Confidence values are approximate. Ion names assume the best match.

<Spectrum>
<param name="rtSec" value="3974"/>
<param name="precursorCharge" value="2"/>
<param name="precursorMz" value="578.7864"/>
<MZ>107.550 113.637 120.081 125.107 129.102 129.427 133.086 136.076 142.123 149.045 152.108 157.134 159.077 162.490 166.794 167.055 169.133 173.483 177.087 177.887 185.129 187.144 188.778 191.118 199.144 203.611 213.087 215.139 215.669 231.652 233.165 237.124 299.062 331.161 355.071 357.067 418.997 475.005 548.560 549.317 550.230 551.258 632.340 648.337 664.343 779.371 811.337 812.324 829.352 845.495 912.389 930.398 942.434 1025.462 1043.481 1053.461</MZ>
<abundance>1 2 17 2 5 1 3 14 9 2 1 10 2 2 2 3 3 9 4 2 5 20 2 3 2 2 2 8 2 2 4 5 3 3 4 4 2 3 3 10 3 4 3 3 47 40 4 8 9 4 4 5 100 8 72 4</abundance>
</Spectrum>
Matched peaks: 549.317 y_4, 664.343 y_5 +D, 779.371 y_6 +D, 942.434 y_7 +Y, 1043.481 y_8 +T, 215.139 b_2 +IT, 1025.462 b_8, 187.144 a_2, 550.230 internal YDDR, 120.081 imm F, 136.076 imm Y
ID: ITYDDRFNL (firm, 99%)
Mods: none; Chemical formula: C52H77N13O17; Bonds covered: 6 of 8; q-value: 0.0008; Organism: Homo sapiens; Precursor neutral mass: 1155.558 Da; Residues whose order the peaks leave open: R6-N8

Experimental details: The sample material stems from Homo sapiens. Conditions of this sample: run type: fraction series; strain: SK-N-MC expressing HLA-A*02:01; material: cells; health: Ewing sarcoma; treatment: untreated; extract: HLA class I peptides (bb7.2 immunoprecipitation); fraction: 1. Protease digestion: not performed. Spectra were acquired on Orbitrap Fusion.